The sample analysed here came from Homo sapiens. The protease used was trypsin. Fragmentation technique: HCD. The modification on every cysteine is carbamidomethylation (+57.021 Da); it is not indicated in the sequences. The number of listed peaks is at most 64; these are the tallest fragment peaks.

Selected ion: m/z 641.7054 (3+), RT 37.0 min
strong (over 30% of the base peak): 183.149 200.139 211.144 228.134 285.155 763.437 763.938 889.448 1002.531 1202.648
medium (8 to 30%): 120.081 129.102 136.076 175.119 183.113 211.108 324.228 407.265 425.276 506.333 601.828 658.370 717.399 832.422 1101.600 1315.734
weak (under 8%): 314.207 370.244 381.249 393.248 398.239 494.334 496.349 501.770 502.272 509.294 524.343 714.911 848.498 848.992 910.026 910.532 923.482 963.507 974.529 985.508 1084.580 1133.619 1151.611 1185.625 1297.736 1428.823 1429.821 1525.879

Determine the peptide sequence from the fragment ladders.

The neutral mass of the precursor (m/z 641.7054, 3+) is 1922.094 Da.

y-ion ladder, read starting at the C-terminus, from H2O plus a proton (19.018):
y1 175.119: +156.101 = R
y? 502.272: +327.153 = an unassigned stretch
y? 717.399: +215.127 = a gap that fits K + S (order open)
y? 832.422: +115.023 = D
y? 889.448: +57.026 = G
y? 1002.531: +113.083 = L/I
y? 1101.600: +99.069 = V
y? 1202.648: +101.048 = T
y? 1315.734: +113.086 = L/I
y? 1428.823: +113.089 = L/I
y? 1525.879: +97.056 = P
Gap between the last y ion and the whole peptide (MH+): 397.22 = an unassigned stretch

Stepping through the b ions from the N-terminus, beginning from a proton (1.007):
b2 228.134: +227.127 = a gap that fits A + R, or L/I + N, or Q + V (order open)
b3 285.155: +57.021 = G
b4 398.239: +113.084 = L/I

Partial sequence: <gap 227.127>GLPLLTVLGD<gap 215.127><gap 327.153>R. Each L may be isoleucine.

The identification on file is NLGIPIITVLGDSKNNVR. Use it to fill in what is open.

227.127 = NL (calculated 227.127)
215.127 = SK (calculated 215.127)
327.153 = NNV (calculated 327.154)
Total: 1922.095 Da calculated, 1922.094 Da from the precursor.

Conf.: 99%
Fragment ions: {"y1": 175.119, "int IP-28": 183.149, "a2": 200.139, "b2-17": 211.108, "int IP": 211.144, "b2": 228.134, "b3": 285.155, "int ITV": 314.207, "int IPI": 324.228, "a4": 370.244, "int LGIP": 381.249, "b4": 398.239, "int PIIT": 425.276, "y9^2+": 501.770, "y4": 502.272, "int PIITV": 524.343, "y11^2+": 601.828, "y12^2+": 658.370, "y13^2+": 714.911, "y6": 717.399, "y14^2+": 763.437, "y14^2+ M+1": 763.938, "y7": 832.422, "y16^2+": 848.498, "y16^2+ M+1": 848.992, "y8": 889.448, "y9-17": 985.508, "y9": 1002.531, "y10-17": 1084.580, "y10": 1101.600, "y11-17": 1185.625, "y11": 1202.648, "y12": 1315.734, "y13": 1428.823, "y13 M+1": 1429.821, "y14": 1525.879}